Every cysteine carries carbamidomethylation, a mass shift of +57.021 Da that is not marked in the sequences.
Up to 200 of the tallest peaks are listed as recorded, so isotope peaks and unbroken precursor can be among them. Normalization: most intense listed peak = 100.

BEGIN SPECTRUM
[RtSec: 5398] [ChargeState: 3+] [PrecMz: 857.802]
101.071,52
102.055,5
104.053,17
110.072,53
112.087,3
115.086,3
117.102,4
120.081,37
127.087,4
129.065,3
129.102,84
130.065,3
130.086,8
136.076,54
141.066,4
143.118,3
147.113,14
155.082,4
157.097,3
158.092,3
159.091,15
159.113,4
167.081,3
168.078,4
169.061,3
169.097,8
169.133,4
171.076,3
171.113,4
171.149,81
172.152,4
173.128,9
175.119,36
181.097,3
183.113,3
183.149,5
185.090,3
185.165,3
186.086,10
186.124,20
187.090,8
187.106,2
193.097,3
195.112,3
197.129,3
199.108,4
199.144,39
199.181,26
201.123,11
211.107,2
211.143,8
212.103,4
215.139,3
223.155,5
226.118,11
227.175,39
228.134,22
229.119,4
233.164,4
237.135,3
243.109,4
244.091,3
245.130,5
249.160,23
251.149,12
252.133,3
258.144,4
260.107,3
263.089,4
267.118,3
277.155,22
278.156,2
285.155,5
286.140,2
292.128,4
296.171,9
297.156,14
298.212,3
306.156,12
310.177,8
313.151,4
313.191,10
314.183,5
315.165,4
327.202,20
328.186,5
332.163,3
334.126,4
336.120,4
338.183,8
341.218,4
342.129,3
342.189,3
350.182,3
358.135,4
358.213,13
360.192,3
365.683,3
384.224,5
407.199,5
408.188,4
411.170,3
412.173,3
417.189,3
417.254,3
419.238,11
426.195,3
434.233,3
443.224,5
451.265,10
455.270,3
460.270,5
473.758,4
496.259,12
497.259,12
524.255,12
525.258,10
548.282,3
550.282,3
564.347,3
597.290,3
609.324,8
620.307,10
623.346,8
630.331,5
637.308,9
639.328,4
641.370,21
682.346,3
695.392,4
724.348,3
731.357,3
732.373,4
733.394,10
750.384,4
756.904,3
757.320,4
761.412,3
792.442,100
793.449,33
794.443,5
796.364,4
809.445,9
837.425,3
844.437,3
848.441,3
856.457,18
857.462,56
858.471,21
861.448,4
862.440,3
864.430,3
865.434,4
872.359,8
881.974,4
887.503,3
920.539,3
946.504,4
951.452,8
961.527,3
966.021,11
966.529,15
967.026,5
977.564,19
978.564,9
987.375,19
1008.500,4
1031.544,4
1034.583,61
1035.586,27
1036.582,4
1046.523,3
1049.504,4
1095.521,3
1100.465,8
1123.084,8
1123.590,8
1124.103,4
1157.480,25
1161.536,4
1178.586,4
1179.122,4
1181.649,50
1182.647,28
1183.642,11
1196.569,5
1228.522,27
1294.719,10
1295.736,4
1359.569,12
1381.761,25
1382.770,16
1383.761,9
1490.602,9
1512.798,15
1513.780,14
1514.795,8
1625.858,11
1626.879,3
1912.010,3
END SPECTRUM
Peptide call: VVQGKEPAHLMSLFGGKPMIIYR
How sure: 99%
Theoretical neutral mass: 2570.3865 Da
Matched intensity: 62%
Cleavages seen: 19 of 22
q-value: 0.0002
Protein match: Gelsolin (GSN, Q3SX14)
Assigned peaks:
* 101.07 = imm. Q
* 102.06 = imm. E
* 104.05 = imm. M
* 110.07 = imm. H
* 112.09 = imm. R-NH3
* 120.08 = imm. F
* 136.08 = imm. Y
* 158.09 = y(1)-NH3
* 169.10 = PA internal
* 171.15 = a(2)
* 172.15 = a(2) 13C
* 173.13 = SL-CO internal
* 175.12 = y(1)
* 183.11 = SL-H2O internal
* 186.09 = QG internal
* 186.12 = GK internal
* 199.14 = b(2)
* 199.18 = II-CO internal
* 201.12 = SL internal
* 223.16 = HL-CO internal
* 227.18 = II internal
* 228.13 = VQ internal
* 245.13 = LM internal
* 249.16 = IY-CO internal
* 251.15 = HL internal
* 258.14 = KE internal
* 277.16 = IY internal
* 278.16 = IY internal 13C
* 285.16 = VQG internal
* 297.16 = GKE-H2O internal
* 306.16 = PAH internal
* 310.18 = b(3)-NH3
* 314.18 = QGK internal
* 315.17 = GKE internal
* 327.20 = b(3)
* 332.16 = LMS internal
* 338.18 = y(2)
* 358.21 = MII internal
* 384.22 = b(4)
* 419.24 = PAHL internal
* 434.23 = y(3)-NH3
* 443.22 = QGKE internal
* 451.27 = y(3)
* 455.27 = PMII internal
* 473.76 = b(9)++
* 550.28 = PAHLM internal
* 564.35 = y(4)
* 623.35 = b(6)-H2O
* 630.33 = b(12)-H2O++
* 637.31 = PAHLMS internal
* 639.33 = b(12)++
* 641.37 = b(6)
* 695.39 = y(5)
* 756.90 = y(13)++
* 792.44 = y(6)
* 793.45 = y(6) 13C
* 809.45 = b(8)
* 881.97 = y(15)++
* 920.54 = y(7)
* 946.50 = b(9)
* 966.02 = y(17)++
* 966.53 = y(17)++ 13C
* 967.03 = y(17)++ 13C2
* 977.56 = y(8)
* 978.56 = y(8) 13C
* 1034.58 = y(9)
* 1035.59 = y(9) 13C
* 1036.58 = y(9) 13C2
* 1123.08 = y(20)++
* 1123.59 = y(20)++ 13C
* 1181.65 = y(10)
* 1182.65 = y(10) 13C
* 1183.64 = y(10) 13C2
* 1294.72 = y(11)
* 1381.76 = y(12)
* 1382.77 = y(12) 13C
* 1512.80 = y(13)
* 1625.86 = y(14)

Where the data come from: Species in the dataset: Homo sapiens and Mus musculus. Proteins were digested with trypsin. Precursors were fragmented using HCD.